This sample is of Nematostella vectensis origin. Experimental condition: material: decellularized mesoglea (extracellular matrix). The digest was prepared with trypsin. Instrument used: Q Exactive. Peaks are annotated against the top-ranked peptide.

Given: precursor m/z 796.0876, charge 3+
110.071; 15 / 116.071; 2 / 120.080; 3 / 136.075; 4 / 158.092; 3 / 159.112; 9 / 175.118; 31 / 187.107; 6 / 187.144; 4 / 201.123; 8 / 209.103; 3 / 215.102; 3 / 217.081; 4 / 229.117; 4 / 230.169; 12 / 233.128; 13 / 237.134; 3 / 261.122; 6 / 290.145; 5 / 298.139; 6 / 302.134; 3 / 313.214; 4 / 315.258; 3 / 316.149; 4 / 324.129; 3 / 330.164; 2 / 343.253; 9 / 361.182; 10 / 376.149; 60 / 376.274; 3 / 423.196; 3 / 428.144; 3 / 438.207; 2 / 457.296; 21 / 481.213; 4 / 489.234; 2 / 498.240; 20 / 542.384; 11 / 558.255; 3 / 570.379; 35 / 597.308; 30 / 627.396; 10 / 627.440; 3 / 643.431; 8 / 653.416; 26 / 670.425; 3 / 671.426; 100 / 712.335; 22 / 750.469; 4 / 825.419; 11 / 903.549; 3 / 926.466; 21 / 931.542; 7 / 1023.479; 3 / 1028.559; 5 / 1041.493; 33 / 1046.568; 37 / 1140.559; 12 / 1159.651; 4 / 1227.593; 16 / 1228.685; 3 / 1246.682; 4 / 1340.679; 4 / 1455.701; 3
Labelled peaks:
175.12 y1 +R
290.15 y2 +D
361.18 y3 +A
498.24 y4 +H
597.31 y5 +V
712.34 y6 +D
825.42 y7 +L
926.47 y8 +T
1041.49 y9 +D
1140.56 y10 +V
1227.59 y11 +S
1340.68 y12 +L
1455.70 y13 +D
343.25 b1 +(+229.16)-L
457.30 b2 +N
570.38 b3 +L
671.43 b4 +T
931.54 b6 +PY
1046.57 b7 +D
1159.65 b8 +L
1246.68 b9 +S
158.09 y1-NH3
481.21 y4-NH3
1023.48 y9-H2O
653.42 b4-H2O
750.47 b5-H2O
1028.56 b7-H2O
315.26 a1
542.38 a3
643.43 a4
903.55 a6
159.11 internal-SV-CO
187.11 internal-SV
201.12 internal-LS
209.10 internal-HA
215.10 internal-VD
217.08 internal-DT
229.12 internal-DL
233.13 internal-PY-CO
237.13 internal-VH
261.12 internal-PY
298.14 internal-DLS-H2O
302.13 internal-SVD
316.15 internal-DLS
324.13 internal-HAD
330.16 internal-DTL
376.15 internal-PYD
423.20 internal-DVHA
489.23 internal-PYDL
110.07 imm. H
136.08 imm. Y
230.17 tag ion
Peptide matches:
1. (+229.16)-LNLTPYDLSVDTLDVHADR: firm
Modified residues: a TMT 6/10/11-plex tag on the N-terminus
Molecular formula: C102[13C]4H169N26[15N]O35
Monoisotopic mass: 2385.2379 Da
Explained intensity: 94%
Source protein: AMP deaminase (NEMVEDRAFT_v1g188407, A7SD62)
Position in protein: 205-223
Protein's organism: Nematostella vectensis